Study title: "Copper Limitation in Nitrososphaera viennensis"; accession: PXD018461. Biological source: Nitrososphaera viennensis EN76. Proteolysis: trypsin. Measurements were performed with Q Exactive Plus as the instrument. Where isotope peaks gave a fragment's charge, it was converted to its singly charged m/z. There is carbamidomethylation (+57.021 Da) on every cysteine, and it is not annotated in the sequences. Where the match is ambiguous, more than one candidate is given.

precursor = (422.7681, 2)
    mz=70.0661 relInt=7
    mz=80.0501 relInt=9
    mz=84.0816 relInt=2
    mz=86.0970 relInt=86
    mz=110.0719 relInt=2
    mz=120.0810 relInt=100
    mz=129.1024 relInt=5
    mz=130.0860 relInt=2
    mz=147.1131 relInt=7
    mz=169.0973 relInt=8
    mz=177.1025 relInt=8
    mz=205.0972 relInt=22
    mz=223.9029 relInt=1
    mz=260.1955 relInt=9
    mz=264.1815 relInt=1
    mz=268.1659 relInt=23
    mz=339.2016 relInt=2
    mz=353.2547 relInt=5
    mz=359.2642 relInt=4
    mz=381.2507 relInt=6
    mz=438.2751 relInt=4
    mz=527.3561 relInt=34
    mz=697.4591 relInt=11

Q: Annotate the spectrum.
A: 70.0661 imm(P); 84.0816 imm(K-NH3); 86.0970 imm(L/I); 120.0810 imm(F); 129.1024 y1-H2O; 130.0860 y1-NH3; 147.1131 y1; 169.0973 int(PA); 177.1025 a2; 205.0972 b2; 260.1955 y2; 264.1815 y5(2+); 268.1659 int(GLP); 339.2016 int(GLPA); 359.2642 y3; 381.2507 int(LPAV); 527.3561 y5; 697.4591 y7

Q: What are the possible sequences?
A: FGLPAVLK
Reliability: 0.99

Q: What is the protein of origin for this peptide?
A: N5-carboxyaminoimidazole ribonucleotide synthase (purK, A0A060HMB6), residues 112 to 119.